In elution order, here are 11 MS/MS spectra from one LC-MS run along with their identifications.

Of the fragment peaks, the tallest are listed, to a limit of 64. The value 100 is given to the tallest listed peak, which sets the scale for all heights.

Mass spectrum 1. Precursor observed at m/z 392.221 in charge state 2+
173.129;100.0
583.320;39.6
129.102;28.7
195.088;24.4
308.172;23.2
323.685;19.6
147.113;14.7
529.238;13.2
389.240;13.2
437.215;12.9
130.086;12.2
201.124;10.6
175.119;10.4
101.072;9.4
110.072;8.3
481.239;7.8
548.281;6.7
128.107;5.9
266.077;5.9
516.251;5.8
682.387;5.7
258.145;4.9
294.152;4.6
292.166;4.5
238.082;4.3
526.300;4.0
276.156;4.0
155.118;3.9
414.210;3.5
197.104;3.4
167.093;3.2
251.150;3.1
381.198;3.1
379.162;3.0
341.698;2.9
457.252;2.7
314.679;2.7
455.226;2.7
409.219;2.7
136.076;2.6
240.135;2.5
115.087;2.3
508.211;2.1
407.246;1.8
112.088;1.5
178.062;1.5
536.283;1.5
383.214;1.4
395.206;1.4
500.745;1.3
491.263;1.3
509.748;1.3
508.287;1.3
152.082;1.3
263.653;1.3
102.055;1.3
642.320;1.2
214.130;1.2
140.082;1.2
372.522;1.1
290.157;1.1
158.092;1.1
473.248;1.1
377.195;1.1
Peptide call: TVGHLEK
Chance of being right: 0.99
Calculated monoisotopic mass: 782.4287 Da
Intensity explained: 69%
Fragment matches: 102.055 is imm E, 110.072 is imm H, 129.102 is y1-H2O, 130.086 is y1-NH3, 147.113 is y1, 167.093 is int. GH-CO, 173.129 is a2, 195.088 is int. GH, 201.124 is b2, 240.135 is b3-H2O, 251.150 is int. HL, 258.145 is b3, 263.653 is y4(2+), 276.156 is y2, 292.166 is y5(2+), 308.172 is int. GHL, 341.698 is y6(2+), 377.195 is b4-H2O, 383.214 is p-H2O(2+), 389.240 is y3, 395.206 is b4, 437.215 is int. GHLE, 508.287 is b5, 526.300 is y4, 583.320 is y5, 682.387 is y6

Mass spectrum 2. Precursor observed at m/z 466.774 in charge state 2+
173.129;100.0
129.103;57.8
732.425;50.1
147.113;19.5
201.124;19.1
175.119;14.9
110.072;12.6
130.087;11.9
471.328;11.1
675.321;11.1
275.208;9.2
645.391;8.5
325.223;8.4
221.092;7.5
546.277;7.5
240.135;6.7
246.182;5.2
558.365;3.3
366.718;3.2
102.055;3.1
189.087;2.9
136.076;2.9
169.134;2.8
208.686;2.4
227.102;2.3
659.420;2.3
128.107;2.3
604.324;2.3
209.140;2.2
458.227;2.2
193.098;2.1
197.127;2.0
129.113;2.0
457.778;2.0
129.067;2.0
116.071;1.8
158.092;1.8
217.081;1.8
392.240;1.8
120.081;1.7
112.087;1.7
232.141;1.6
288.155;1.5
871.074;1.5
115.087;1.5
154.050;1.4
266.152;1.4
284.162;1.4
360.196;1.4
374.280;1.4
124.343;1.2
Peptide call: SLSSSPVKK
Chance of being right: 0.99
Calculated monoisotopic mass: 931.5338 Da
Intensity explained: 73%
Fragment matches: 129.103 is y1-H2O, 130.087 is y1-NH3, 147.113 is y1, 169.134 is int. PV-CO, 173.129 is a2, 197.127 is int. PV, 201.124 is b2, 266.152 is int. SPV-H2O, 275.208 is y2, 284.162 is int. SPV, 288.155 is b3, 325.223 is int. PVK, 366.718 is y7(2+), 374.280 is y3, 471.328 is y4, 558.365 is y5, 645.391 is y6, 732.425 is y7

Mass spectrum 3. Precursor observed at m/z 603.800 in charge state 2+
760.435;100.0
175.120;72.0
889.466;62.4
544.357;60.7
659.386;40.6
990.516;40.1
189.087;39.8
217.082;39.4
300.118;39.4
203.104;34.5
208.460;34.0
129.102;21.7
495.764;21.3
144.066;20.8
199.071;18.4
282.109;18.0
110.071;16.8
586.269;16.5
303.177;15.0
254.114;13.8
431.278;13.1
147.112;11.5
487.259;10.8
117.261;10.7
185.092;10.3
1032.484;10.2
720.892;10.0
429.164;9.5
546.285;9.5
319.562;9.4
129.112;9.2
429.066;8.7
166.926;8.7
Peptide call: DTTETDLKQR
Chance of being right: 0.99
Calculated monoisotopic mass: 1205.5888 Da
Intensity explained: 77%
Fragment matches: 129.112 is imm R, 175.120 is y1, 185.092 is int. TT-H2O, 189.087 is a2, 199.071 is b2-H2O, 203.104 is int. TT, 217.082 is b2, 300.118 is b3-H2O, 303.177 is y2, 429.164 is b4-H2O, 431.278 is y3, 487.259 is y8-NH3(2+), 495.764 is y8(2+), 544.357 is y4, 546.285 is y9(2+), 659.386 is y5, 760.435 is y6, 889.466 is y7, 990.516 is y8, 1032.484 is b9

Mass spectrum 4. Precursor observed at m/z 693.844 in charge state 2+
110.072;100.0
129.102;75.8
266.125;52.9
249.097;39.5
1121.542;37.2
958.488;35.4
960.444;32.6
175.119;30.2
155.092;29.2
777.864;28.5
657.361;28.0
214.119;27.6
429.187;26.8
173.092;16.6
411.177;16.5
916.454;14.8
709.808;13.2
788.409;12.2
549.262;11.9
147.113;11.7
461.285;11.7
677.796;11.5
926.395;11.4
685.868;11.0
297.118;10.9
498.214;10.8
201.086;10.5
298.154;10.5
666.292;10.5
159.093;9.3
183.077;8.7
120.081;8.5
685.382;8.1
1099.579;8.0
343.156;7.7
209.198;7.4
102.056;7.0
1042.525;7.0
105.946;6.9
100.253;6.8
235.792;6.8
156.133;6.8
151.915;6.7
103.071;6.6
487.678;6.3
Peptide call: HQYPDGEVWKK
Chance of being right: 0.90
Calculated monoisotopic mass: 1385.6728 Da
Intensity explained: 52%
Fragment matches: 102.056 is imm E, 110.072 is imm H, 129.102 is y1-H2O, 147.113 is y1, 159.093 is imm W, 249.097 is b2-NH3, 266.125 is b2, 411.177 is b3-H2O, 429.187 is b3, 461.285 is y3, 498.214 is int. PDGEV, 926.395 is b8, 958.488 is y8, 1121.542 is y9

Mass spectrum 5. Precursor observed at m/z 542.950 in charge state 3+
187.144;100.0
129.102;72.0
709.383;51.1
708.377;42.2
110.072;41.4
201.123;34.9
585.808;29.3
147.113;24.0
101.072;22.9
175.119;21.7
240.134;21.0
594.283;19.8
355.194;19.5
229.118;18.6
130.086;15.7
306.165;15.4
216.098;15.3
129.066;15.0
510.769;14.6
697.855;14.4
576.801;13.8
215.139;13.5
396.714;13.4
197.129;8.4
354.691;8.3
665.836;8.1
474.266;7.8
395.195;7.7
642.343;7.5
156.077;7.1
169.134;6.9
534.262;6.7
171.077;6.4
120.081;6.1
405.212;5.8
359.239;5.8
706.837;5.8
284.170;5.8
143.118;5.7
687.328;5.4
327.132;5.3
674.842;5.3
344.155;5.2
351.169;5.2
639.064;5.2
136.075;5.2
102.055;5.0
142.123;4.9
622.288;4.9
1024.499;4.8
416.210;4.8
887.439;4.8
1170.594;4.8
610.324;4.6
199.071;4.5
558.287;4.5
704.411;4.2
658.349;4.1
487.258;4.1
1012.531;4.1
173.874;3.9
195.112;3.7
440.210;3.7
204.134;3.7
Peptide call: TNQIGTVNDRLMHK
Chance of being right: 0.90
Calculated monoisotopic mass: 1625.8308 Da
Intensity explained: 33%
Fragment matches: 101.072 is imm Q, 110.072 is imm H, 129.102 is y1-H2O, 130.086 is y1-NH3, 147.113 is y1, 199.071 is b2-NH3, 216.098 is b2, 284.170 is y2, 327.132 is b3-NH3, 344.155 is b3, 440.210 is b4-NH3, 576.801 is y10-H2O(2+), 585.808 is y10(2+), 642.343 is y11(2+), 697.855 is y12-NH3(2+), 1012.531 is y8, 1170.594 is y10

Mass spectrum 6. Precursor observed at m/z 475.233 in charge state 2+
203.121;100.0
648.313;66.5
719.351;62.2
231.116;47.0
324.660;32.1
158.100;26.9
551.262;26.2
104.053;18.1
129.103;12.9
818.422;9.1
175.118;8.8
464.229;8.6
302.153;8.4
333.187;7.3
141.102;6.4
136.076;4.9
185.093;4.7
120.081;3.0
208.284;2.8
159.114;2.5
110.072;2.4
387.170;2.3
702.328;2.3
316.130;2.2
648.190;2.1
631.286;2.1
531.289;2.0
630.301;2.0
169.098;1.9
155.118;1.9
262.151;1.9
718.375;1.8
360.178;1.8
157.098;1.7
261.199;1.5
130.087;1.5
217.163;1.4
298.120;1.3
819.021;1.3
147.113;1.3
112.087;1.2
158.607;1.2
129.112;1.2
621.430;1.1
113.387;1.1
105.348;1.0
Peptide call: MVAPSMASR
Chance of being right: 0.99
Calculated monoisotopic mass: 948.4521 Da
Intensity explained: 85%
Fragment matches: 104.053 is imm M, 112.087 is imm R-NH3, 129.112 is imm R, 141.102 is int. AP-CO, 157.098 is int. PS-CO, 169.098 is int. AP, 175.118 is y1, 185.093 is int. PS, 203.121 is a2, 231.116 is b2, 262.151 is y2, 298.120 is int. PSM-H2O, 302.153 is b3, 316.130 is int. PSM, 324.660 is y6(2+), 333.187 is y3, 360.178 is y7(2+), 387.170 is int. APSM, 464.229 is y4, 551.262 is y5, 630.301 is y6-H2O, 631.286 is y6-NH3, 648.313 is y6, 702.328 is y7-NH3, 719.351 is y7, 818.422 is y8

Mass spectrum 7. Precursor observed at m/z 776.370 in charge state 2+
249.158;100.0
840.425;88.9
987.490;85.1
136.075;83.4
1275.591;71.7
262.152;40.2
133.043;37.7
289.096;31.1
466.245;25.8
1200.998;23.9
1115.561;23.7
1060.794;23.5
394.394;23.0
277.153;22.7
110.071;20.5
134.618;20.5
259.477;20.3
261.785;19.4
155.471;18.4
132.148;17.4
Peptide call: YIC(+57.02)QFAQEHISR
Chance of being right: 0.90
Calculated monoisotopic mass: 1550.7300 Da
Intensity explained: 76%
Fragment matches: 110.071 is imm H, 133.043 is imm C(cam), 136.075 is imm Y, 249.158 is a2, 262.152 is y2, 277.153 is b2, 289.096 is int. C(+57.02)Q, 840.425 is y7, 987.490 is y8, 1115.561 is y9, 1275.591 is y10

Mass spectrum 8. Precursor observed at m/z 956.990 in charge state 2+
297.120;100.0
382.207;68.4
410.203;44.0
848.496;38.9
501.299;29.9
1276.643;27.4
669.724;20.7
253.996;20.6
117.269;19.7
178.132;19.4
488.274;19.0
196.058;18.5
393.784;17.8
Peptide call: (-17.03)-QGQIINPSEDPHLPKEK
Chance of being right: 0.90
Calculated monoisotopic mass: 1911.9690 Da
Intensity explained: 69%
Fragment matches: 297.120 is b3, 382.207 is a4, 410.203 is b4, 501.299 is y4, 848.496 is y7, 1276.643 is y11

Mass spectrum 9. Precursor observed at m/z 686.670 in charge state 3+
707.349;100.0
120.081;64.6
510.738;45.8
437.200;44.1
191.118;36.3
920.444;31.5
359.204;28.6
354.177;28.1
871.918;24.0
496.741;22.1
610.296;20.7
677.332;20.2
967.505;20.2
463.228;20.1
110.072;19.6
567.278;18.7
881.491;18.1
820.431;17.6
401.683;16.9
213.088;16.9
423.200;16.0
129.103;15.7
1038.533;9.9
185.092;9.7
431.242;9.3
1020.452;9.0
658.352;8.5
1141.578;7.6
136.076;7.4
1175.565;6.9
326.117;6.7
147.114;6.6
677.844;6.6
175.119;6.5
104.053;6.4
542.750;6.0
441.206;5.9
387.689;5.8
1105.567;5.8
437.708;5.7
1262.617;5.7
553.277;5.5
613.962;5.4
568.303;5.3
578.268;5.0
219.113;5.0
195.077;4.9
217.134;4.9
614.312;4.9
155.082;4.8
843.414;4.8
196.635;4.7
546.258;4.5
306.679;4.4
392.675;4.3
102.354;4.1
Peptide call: FAPGSAQHSHAFLPFSGGSR
Chance of being right: 0.99
Calculated monoisotopic mass: 2056.9868 Da
Intensity explained: 57%
Fragment matches: 110.072 is imm H, 120.081 is imm F, 155.082 is int. PG, 175.119 is y1, 191.118 is a2, 219.113 is b2, 354.177 is y7(2+), 463.228 is y5, 510.738 is b10(2+), 546.258 is b11(2+), 578.268 is int. PGSAQH, 610.296 is y6, 707.349 is y7, 820.431 is y8, 843.414 is y16(2+), 871.918 is y17(2+), 920.444 is y18(2+), 967.505 is y9, 1020.452 is b10, 1038.533 is y10, 1262.617 is y12

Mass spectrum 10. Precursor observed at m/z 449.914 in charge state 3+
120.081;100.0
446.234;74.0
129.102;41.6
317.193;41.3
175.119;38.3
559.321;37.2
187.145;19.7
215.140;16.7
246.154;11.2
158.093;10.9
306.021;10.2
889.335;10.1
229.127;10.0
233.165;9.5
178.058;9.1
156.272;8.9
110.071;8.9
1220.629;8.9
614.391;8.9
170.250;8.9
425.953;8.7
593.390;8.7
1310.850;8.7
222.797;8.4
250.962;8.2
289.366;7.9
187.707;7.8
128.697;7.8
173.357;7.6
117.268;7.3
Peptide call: EAKELAFLEAAR
Chance of being right: 0.90
Calculated monoisotopic mass: 1346.7194 Da
Intensity explained: 57%
Fragment matches: 120.081 is imm F, 158.093 is y1-NH3, 175.119 is y1, 229.127 is y2-NH3, 246.154 is y2, 317.193 is y3, 446.234 is y4, 559.321 is y5

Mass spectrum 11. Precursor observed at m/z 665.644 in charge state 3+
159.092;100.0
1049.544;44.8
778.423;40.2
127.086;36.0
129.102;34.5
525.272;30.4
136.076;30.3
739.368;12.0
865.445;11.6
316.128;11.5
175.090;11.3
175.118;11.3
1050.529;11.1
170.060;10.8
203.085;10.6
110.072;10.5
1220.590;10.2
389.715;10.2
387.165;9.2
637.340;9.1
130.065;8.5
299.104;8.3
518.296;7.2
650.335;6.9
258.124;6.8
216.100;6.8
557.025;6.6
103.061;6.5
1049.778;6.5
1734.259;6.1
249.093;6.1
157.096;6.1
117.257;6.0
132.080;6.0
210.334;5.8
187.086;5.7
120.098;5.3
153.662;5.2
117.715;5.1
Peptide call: AMWEAWGNPSSPYSAGRK
Chance of being right: 0.90
Calculated monoisotopic mass: 1993.9105 Da
Intensity explained: 66%
Fragment matches: 129.102 is y1-H2O, 136.076 is imm Y, 159.092 is imm W, 175.090 is a2, 203.085 is b2, 258.124 is int. AW, 316.128 is int. WE, 387.165 is int. WEA, 389.715 is y7(2+), 518.296 is y5, 525.272 is y10(2+), 739.368 is y14(2+), 778.423 is y7, 865.445 is y8, 1049.544 is y10, 1220.590 is y12

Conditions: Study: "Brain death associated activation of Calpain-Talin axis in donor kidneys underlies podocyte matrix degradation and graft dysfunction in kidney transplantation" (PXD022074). The sample was taken from Homo sapiens. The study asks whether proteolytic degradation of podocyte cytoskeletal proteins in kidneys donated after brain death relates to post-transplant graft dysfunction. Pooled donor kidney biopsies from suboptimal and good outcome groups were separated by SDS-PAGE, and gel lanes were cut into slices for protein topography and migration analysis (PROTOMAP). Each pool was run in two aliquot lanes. Experimental condition: run type: fraction series; material: kidney cortex biopsy, pooled; fraction: gel slice 14. Protease for the digest: trypsin. Acquisition was done on Q Exactive HF.